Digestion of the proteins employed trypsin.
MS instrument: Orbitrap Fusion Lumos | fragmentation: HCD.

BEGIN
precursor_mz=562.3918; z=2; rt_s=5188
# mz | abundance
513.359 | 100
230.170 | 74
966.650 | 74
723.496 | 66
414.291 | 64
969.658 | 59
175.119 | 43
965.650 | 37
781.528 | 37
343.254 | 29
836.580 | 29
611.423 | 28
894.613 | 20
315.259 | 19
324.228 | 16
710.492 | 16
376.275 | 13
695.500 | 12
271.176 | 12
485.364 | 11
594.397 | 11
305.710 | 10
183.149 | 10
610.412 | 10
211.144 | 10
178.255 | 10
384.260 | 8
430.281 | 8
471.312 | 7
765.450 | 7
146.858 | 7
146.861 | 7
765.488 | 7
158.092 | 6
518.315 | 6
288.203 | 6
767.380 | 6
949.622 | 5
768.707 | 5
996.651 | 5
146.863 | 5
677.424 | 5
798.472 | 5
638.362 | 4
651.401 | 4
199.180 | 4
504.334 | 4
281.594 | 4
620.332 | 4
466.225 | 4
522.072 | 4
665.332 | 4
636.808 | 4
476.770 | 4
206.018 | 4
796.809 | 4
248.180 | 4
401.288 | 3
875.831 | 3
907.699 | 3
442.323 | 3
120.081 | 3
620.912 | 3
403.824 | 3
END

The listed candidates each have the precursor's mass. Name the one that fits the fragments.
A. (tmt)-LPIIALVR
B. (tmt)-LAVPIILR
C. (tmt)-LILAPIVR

B
Per candidate, the matched b and y ions number 3 for A, 12 for B and 3 for C.

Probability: 99%
Matched peaks: 175.119 y1, 288.203 y2, 401.288 y3, 611.423 y5, 710.492 y6, 781.528 y7, 343.254 b1, 414.291 b2, 513.359 b3, 610.412 b4, 723.496 b5, 836.580 b6, 158.092 y1-17, 271.176 y2-17, 384.260 y3-17, 594.397 y5-17, 315.259 a1, 485.364 a3, 695.500 a5, 183.149 int PI-28, 211.144 int PI, 324.228 int PII, 230.170 cleaved tag